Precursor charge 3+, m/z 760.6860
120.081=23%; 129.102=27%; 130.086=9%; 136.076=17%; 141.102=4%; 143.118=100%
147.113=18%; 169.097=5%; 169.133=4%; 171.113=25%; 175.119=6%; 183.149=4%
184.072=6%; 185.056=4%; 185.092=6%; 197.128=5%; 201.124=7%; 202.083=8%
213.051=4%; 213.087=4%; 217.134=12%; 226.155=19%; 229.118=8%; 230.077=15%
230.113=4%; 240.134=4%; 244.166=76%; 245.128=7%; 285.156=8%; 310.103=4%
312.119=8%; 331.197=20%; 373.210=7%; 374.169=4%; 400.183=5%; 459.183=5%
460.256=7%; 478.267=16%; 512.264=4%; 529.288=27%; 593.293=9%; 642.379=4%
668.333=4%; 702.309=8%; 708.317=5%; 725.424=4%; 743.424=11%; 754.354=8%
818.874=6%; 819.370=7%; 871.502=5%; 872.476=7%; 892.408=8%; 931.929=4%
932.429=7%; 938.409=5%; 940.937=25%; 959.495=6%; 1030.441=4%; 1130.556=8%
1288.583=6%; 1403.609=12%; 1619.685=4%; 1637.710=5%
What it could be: {"GINDPFEGDRQLTEDDFSPK": "near certain, 99%"}
Modified residues: none
Theoretical neutral mass: 2279.0342 Da
Precursor mass error: +0.9 ppm
Peptide ends: one end was not made by the enzyme
Stretches of unproven order: G1-I2, G8-D9, R10-L12, T13-E14
Fragment assignments:
- y1, 147.11
- y2, 244.17
- y3, 331.20
- y4, 478.27
- y5, 593.29
- y6, 708.32
- y8, 938.41
- y11++, 668.33
- y13++, 754.35
- y14++, 818.87
- y15++, 892.41
- y16++, 940.94
- b2, 171.11
- b3, 285.16
- b4, 400.18
- y1-H2O, 129.10
- y1-NH3, 130.09
- y2-H2O, 226.16
- y4-H2O, 460.26
- y16-H2O++, 931.93
- y16-NH3++, 932.43
- a2, 143.12
- int. SP, 185.09
- int. ND-CO, 202.08
- int. DP, 213.09
- int. PF-CO, 217.13
- int. ND, 230.08
- int. PF, 245.13
- int. PFE, 374.17
- imm(F), 120.08
- y14++ iso1, 819.37

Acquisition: The study profiles surface-exposed and secreted proteins of allergenic fungal conidia by trypsin shaving, comparing the Aspergillus fumigatus surface proteome across growth temperatures and germination stages, and extends the comparison to Alternaria alternata, Penicillium rubens and Cladosporium herbarum. Sample conditions: organism: Alternaria alternata; material: resting conidia. The peptides result from digestion with trypsin. Tandem mass spectra were obtained on Q Exactive.